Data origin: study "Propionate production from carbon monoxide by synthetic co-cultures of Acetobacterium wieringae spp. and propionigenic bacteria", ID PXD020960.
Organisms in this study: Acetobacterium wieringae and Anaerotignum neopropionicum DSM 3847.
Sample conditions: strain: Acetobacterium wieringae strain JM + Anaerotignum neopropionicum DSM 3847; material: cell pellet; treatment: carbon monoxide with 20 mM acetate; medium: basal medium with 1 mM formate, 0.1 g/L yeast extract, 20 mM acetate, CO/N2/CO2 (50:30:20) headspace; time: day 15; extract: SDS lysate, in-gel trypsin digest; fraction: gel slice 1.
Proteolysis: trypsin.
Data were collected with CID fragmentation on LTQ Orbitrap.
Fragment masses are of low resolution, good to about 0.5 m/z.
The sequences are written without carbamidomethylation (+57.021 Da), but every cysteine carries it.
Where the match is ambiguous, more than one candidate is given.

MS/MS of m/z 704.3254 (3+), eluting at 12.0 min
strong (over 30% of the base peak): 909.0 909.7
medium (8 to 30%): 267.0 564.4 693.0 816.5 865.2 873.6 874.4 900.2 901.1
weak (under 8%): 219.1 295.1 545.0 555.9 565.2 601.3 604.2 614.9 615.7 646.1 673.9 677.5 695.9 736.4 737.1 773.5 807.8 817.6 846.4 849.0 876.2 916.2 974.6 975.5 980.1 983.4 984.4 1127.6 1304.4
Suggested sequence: YMANCNETPEKPETNGKK
Confidence: 99%
PTMs: only the fixed ones | Theoretical neutral mass: 2109.9459 Da | Share of listed intensity explained: 48% | Protein's organism: Anaerotignum neopropionicum | Termini: one end was not made by the enzyme | Order not shown by the fragments: Y1-M2, C5-E7, P9-K11, P12-K18
Matched peaks: 267.0 is a2; 295.1 is b2; 564.4 is y10++; 614.9 is y11++; 773.5 is y7; 816.5 is y14++; 865.2 is b7-H2O; 873.6 is y15++; 900.2 is y16-H2O++; 909.0 is y16++; 984.4 is b8; 1127.6 is y10